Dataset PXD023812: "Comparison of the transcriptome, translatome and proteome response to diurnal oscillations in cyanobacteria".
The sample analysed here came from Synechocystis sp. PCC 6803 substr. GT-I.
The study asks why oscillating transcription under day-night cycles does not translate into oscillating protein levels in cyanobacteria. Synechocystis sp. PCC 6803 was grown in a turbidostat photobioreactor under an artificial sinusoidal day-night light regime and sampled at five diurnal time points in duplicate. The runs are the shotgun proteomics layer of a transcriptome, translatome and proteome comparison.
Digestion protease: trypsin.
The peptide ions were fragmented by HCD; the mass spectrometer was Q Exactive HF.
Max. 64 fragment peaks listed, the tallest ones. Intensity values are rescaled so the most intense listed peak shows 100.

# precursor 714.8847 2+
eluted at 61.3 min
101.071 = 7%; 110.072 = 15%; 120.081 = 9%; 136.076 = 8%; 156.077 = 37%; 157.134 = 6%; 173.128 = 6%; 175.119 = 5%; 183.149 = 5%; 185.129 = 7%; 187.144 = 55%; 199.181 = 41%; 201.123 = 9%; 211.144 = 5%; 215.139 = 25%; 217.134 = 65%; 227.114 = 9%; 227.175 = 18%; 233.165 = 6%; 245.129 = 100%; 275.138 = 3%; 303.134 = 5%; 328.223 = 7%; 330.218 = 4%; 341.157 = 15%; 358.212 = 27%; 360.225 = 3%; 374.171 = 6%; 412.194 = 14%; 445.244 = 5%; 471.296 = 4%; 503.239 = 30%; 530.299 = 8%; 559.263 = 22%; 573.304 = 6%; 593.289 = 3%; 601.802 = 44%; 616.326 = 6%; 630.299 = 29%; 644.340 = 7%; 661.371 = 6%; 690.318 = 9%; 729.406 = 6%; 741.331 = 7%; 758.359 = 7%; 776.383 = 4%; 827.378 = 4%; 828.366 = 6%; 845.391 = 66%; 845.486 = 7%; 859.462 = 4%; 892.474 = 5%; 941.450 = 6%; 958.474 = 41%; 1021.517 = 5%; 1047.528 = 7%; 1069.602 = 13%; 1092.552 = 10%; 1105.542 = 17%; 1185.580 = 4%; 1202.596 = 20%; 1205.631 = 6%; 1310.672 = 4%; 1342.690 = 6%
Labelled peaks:
156.077 y1
227.114 y2
341.157 y3
412.194 y4
559.263 y5
630.299 y6
758.359 y7
845.391 y8
958.474 y9
1105.542 y10
1202.596 y11
601.802 y11²⁺
227.175 b2
471.296 b4
741.331 y7-NH3
827.378 y8-H2O
828.366 y8-NH3
941.450 y9-NH3
593.289 y11-NH3²⁺
199.181 a2
173.128 IS-CO internal
183.149 LP-CO internal
201.123 IS internal
211.144 LP internal
217.134 PF-CO internal
245.129 PF internal
358.212 LPF internal
445.244 PFIS internal
573.304 PFISQ internal
644.340 PFISQA internal
101.071 immonium Q
110.072 immonium H
120.081 immonium F
Call: LLPFISQAFANAH, probability 99%
Modifications: none
Chemical formula: C68H101N17O17
Calculated monoisotopic mass: 1427.7561 Da
Bond coverage: 11 of 12
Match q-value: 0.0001
Protein: Sll0854 protein (sll0854, P73746)
Location: 296-308
Species: Synechocystis sp.
Precursor neutral mass: 1427.755 Da
Order not shown by the fragments: none